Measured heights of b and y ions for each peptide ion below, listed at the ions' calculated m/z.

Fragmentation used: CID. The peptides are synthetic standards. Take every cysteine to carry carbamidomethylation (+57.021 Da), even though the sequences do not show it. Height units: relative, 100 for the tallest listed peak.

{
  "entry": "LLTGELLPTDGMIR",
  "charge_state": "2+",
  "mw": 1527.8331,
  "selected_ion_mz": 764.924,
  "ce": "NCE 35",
  "mzs": [789.392, 740.455, 902.476, 627.371, 1015.560, 514.287, 651.840, 476.265, 1201.625, 328.223, 591.292, 692.340, 1144.603, 1302.672, 288.203, 572.805, 708.382, 1053.583, 1354.729, 601.316, 938.556],
  "intensities": [100, 38, 33, 16, 14, 9, 9, 5, 4, 3, 3, 3, 3, 3, 2, 2, 2, 2, 2, 1, 1],
  "assignment": ["y7", "b7", "y8", "b6", "y9", "b5", "y12++", "y4", "y11", "b3", "y5", "y6", "y10", "y12", "y2", "y10++", "y13++", "b10", "b13", "y11++", "b9"]
}

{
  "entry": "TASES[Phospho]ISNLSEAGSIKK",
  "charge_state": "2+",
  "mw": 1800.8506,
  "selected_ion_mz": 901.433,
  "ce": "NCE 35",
  "mzs": [1133.616, 819.457, 870.324, 815.390, 603.382, 732.425, 932.541, 1246.700, 1046.584, 532.345, 707.353, 983.408, 850.909, 828.380, 623.854, 475.324, 1413.698, 567.312, 1199.483, 389.167, 756.281, 388.292, 556.165, 1414.573, 523.796, 1070.440, 1270.520, 1327.541, 275.208, 466.774, 669.249, 1527.657, 1655.752],
  "intensities": [100, 90, 70, 47, 37, 29, 27, 22, 21, 19, 18, 16, 15, 11, 10, 9, 9, 8, 8, 7, 6, 5, 4, 4, 3, 3, 3, 3, 2, 2, 2, 2, 2],
  "assignment": ["y11", "y8", "b8", "y15++", "y6", "y7", "y9", "y12", "y10", "y5", "y13++", "b9", "y16++", "b16++", "y12++", "y4", "y13", "y11++", "b11", "b4", "b7", "y3", "b5", "b14", "y10++", "b10", "b12", "b13", "y2", "y9++", "b6", "b15", "b16"]
}

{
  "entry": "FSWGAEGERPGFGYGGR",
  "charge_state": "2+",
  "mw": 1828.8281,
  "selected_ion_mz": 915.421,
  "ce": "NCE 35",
  "mzs": [810.389, 576.781, 1020.453, 483.749, 798.371, 966.490, 705.331, 509.247, 1152.554, 656.315, 713.337, 1321.596, 1655.724, 641.302, 676.821, 841.887, 452.225, 559.257, 678.288, 828.365, 864.352, 1378.617, 289.162, 510.730, 549.246, 661.302, 735.310, 799.855, 1117.506, 1174.528, 1541.681, 478.208, 689.812, 1598.702],
  "intensities": [100, 45, 41, 19, 19, 17, 11, 9, 8, 5, 5, 5, 5, 4, 4, 4, 3, 3, 3, 3, 3, 3, 2, 2, 2, 2, 2, 2, 2, 2, 2, 1, 1, 1],
  "assignment": ["y8", "y11++", "b9", "y9++", "y15++", "y9", "y14++", "y5", "y11", "y6", "y7", "b12", "b16", "y12++", "y13++", "y16++", "y4", "b10++", "b6", "b16++", "b8", "b13", "y3", "b9++", "b5", "b12++", "b7", "b15++", "b10", "b11", "b14", "b4", "b13++", "b15"]
}

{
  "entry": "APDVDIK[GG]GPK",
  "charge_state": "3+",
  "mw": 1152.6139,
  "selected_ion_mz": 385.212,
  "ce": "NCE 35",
  "mzs": [493.269, 541.796, 301.187, 328.708, 498.219, 244.166, 435.756, 543.325, 611.304, 427.224, 169.097, 272.166, 771.436, 284.124, 656.409],
  "intensities": [100, 67, 64, 33, 31, 21, 21, 21, 18, 15, 13, 13, 10, 5, 5],
  "assignment": ["y8++", "y9++", "y3", "y5++", "b5", "y2", "y7++", "y4", "b6", "b7++", "b2", "y4++", "y6", "b3", "y5"]
}

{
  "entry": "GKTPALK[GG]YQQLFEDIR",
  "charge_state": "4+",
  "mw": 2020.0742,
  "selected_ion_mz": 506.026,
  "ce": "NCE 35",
  "mzs": [448.254, 679.341, 671.878, 615.336, 532.273, 497.277, 487.277, 616.328, 606.306, 410.559, 727.375, 405.745, 340.174, 288.203, 396.716, 551.306, 403.230, 578.633, 540.291, 485.253, 460.745, 284.676, 568.345, 745.412, 455.261, 524.775, 792.425, 270.833, 612.660, 384.224, 522.947, 175.119, 186.124, 287.171, 367.873, 228.134, 655.358, 783.917, 810.483, 266.640, 546.626, 920.484, 923.989, 809.933, 867.962],
  "intensities": [100, 99, 93, 77, 72, 63, 52, 41, 37, 32, 31, 29, 28, 23, 20, 20, 19, 17, 15, 12, 11, 10, 10, 10, 9, 7, 7, 6, 6, 5, 5, 4, 4, 4, 4, 3, 3, 3, 3, 2, 2, 2, 2, 1, 1],
  "assignment": ["b11+++", "y5", "b11++", "b10++", "y4", "b12+++", "b8++", "b15+++", "y9++", "b10+++", "y10++", "b7++", "y5++", "y2", "y6++", "b9++", "y3", "b14+++", "b13+++", "y10+++", "y7++", "b6++", "b6", "b12++", "b5", "y8++", "y6", "b7+++", "y14+++", "b4", "y11+++", "y1", "b2", "b3", "b9+++", "b5++", "y15+++", "y11++", "b7", "y4++", "y12+++", "y7", "b15++", "b13++", "y13++"]
}

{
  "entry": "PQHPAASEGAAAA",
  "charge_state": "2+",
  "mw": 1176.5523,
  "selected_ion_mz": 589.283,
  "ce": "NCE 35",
  "mzs": [544.760, 509.241, 531.267, 473.723, 602.305, 576.262, 815.389, 946.438, 818.379, 1017.475, 226.119, 363.178, 689.337, 438.204, 345.172, 360.188, 460.230, 489.230, 647.299, 875.401, 476.728, 232.129, 409.693, 952.448],
  "intensities": [100, 53, 30, 24, 19, 11, 11, 11, 9, 9, 7, 7, 7, 5, 3, 3, 3, 3, 3, 3, 2, 1, 1, 1],
  "assignment": ["b12++", "b11++", "b5", "b10++", "b6", "y7", "y10", "b10", "b8", "b11", "b2", "b3", "b7", "b9++", "b7++", "y5", "b4", "y6", "y8", "b9", "y11++", "y3", "b8++", "y11"]
}

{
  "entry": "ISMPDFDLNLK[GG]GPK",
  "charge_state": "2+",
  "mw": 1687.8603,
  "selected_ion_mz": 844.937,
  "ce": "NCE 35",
  "mzs": [679.359, 744.879, 1357.711, 770.452, 883.536, 788.395, 998.563, 1145.631, 301.187, 543.325, 656.409, 1388.688, 1146.550, 1260.658, 630.833, 771.885, 806.339, 544.244],
  "intensities": [100, 39, 17, 10, 10, 9, 9, 7, 5, 4, 4, 4, 3, 3, 2, 2, 2, 1],
  "assignment": ["y11++", "y12++", "y11", "y6", "y7", "y13++", "y8", "y9", "y3", "y4", "y5", "b11", "b10", "y10", "y10++", "b13++", "b7", "b5"]
}

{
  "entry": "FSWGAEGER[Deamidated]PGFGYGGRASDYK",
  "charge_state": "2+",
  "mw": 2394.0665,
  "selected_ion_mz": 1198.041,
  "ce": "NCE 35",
  "mzs": [1374.644, 1043.456, 1073.501, 864.352, 1531.729, 1717.793, 678.288, 853.416, 987.951, 985.943, 1124.988, 796.395, 1080.990, 859.400, 923.921, 942.427, 959.440, 1016.480, 1277.591, 735.310, 828.857, 1542.665, 425.203, 549.246, 583.272, 1175.512, 1220.569, 1322.580, 1379.601],
  "intensities": [100, 24, 20, 15, 11, 10, 8, 8, 8, 7, 6, 5, 4, 3, 3, 3, 3, 3, 3, 2, 2, 2, 1, 1, 1, 1, 1, 1, 1],
  "assignment": ["y13", "b20++", "y10", "b8", "y14", "y16", "b6", "y8", "y19++", "b19++", "b21++", "y7", "y20++", "y16++", "y17++", "b18++", "y18++", "y9", "y12", "b7", "b16++", "b14", "y3", "b5", "y5", "b11", "y11", "b12", "b13"]
}

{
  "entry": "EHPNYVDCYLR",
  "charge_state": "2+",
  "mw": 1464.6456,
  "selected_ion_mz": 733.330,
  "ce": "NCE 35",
  "mzs": [1199.551, 600.279, 611.297, 825.392, 267.109, 726.324, 668.809, 988.456, 641.268, 855.363, 1102.499],
  "intensities": [100, 36, 16, 11, 9, 9, 7, 7, 4, 4, 4],
  "assignment": ["y9", "y9++", "y4", "y6", "b2", "y5", "y10++", "y7", "b5", "b7", "y8"]
}

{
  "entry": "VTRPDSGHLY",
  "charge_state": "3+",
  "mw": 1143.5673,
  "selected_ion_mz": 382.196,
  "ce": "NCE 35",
  "mzs": [523.257, 472.733, 425.712, 482.254, 182.081, 201.123, 295.165, 328.672, 394.682, 576.278, 285.156],
  "intensities": [100, 29, 10, 8, 3, 3, 3, 2, 2, 2, 1],
  "assignment": ["y9++", "y8++", "b8++", "b9++", "y1", "b2", "y2", "b6++", "y7++", "y5", "b5++"]
}